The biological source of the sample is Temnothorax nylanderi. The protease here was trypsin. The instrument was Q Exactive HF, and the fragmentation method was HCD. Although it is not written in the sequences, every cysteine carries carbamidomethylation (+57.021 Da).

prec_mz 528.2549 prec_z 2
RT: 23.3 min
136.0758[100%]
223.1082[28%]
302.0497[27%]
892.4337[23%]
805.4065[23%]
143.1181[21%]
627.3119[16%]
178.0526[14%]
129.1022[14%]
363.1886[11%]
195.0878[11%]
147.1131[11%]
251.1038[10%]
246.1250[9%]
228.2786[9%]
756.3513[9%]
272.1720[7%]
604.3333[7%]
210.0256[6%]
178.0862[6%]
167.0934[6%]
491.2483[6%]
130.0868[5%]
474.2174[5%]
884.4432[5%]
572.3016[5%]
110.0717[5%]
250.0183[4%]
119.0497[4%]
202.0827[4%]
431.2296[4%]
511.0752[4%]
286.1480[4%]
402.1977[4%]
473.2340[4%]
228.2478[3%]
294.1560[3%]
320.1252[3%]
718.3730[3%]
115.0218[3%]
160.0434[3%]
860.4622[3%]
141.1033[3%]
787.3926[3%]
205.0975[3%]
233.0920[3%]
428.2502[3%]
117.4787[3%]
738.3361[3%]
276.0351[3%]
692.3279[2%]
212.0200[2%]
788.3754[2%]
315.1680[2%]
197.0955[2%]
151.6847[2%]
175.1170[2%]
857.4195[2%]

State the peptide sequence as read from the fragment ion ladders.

The precursor ion at m/z 528.2549 carries charge 2+, so its neutral mass is 1054.495 Da.

Starting from water plus a proton (19.018), the y series reads from the C-terminus:
y1 147.1131: +128.0953 = K
y3 363.1886: +216.0755 = a gap that fits D + T, or E + S (order open)
y4 491.2483: +128.0597 = Q
y5 604.3333: +113.0850 = L/I
y6 718.3730: +114.0397 = N
y7 805.4065: +87.0335 = S
y8 892.4337: +87.0272 = S
Last y ion to MH+: 163.07 = Y

Sequence with mass gaps: YSSNLQ[gap 216.0755]K. L is written for L/I.

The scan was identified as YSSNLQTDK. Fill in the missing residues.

- TD: calculated 216.075, observed 216.0755
Peptide mass: 1054.493 Da (calculated).

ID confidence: 99%
Identified fragments:
147.11 → y1+ +K
363.19 → y3+ +TD
491.25 → y4+ +Q
246.13 → y4++
604.33 → y5+ +L
718.37 → y6+ +N
805.41 → y7+ +S
892.43 → y8+ +S
251.10 → b2+ +YS
129.10 → y1-H2O+
130.09 → y1-NH3+
473.23 → y4-H2O+
474.22 → y4-NH3+
294.16 → y5-NH3++
787.39 → y7-H2O+
788.38 → y7-NH3+
233.09 → b2-H2O+
320.13 → b3-H2O+
223.11 → a2+
202.08 → int SN
315.17 → int SNL
402.20 → int SSNL
136.08 → imm(Y)